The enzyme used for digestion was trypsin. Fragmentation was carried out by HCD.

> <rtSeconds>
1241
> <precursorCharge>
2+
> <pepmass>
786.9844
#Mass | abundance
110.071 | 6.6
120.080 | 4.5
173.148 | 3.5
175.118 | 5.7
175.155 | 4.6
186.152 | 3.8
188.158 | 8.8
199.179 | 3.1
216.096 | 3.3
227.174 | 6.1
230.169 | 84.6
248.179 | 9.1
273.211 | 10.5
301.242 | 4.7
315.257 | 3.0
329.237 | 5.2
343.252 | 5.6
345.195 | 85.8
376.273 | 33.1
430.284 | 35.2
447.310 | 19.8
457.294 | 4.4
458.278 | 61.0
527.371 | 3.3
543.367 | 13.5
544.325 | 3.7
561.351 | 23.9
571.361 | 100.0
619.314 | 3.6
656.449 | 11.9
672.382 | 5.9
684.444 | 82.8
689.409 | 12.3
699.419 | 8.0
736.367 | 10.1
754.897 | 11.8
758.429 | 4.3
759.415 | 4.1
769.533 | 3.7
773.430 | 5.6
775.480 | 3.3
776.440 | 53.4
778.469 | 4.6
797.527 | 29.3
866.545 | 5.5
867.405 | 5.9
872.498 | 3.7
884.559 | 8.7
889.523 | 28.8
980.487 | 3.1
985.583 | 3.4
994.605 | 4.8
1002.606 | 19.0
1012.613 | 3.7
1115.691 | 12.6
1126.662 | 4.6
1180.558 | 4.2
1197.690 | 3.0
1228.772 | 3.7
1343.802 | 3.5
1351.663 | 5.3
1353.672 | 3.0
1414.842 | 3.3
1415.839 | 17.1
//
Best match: [TMT6plex]-DILLISQNAK[TMT6plex]
Reliability: near certain
Close rivals: -
Chemical formula: C65[13C]8H127N15[15N]2O20
Theoretical neutral mass: 1571.9652 Da
Mass error: -7.0 ppm
Explained intensity: 82%
Assignments:
- internal IL-CO, 199.179
- internal SQ, 216.096
- internal IL, 227.174
- tag ion, 230.169
- b1+, 345.195
- y1+, 376.273
- a2+, 430.284
- y2+, 447.310
- b2+, 458.278
- a3+, 543.367
- y3-NH3+, 544.325
- y3+, 561.351
- b3+, 571.361
- a4+, 656.449
- y4-NH3+, 672.382
- b4+, 684.444
- y4+, 689.409
- y5-H2O+, 758.429
- y5-NH3+, 759.415
- a5+, 769.533
- y5+, 776.440
- precursor-NH3++, 778.469
- b5+, 797.527
- b6-H2O+, 866.545
- y6-NH3+, 872.498
- b6+, 884.559
- y6+, 889.523
- y7-NH3+, 985.583
- b7-H2O+, 994.605
- y7+, 1002.606
- b7+, 1012.613
- y8+, 1115.691
- b8+, 1126.662
- b9+, 1197.690
- y9+, 1228.772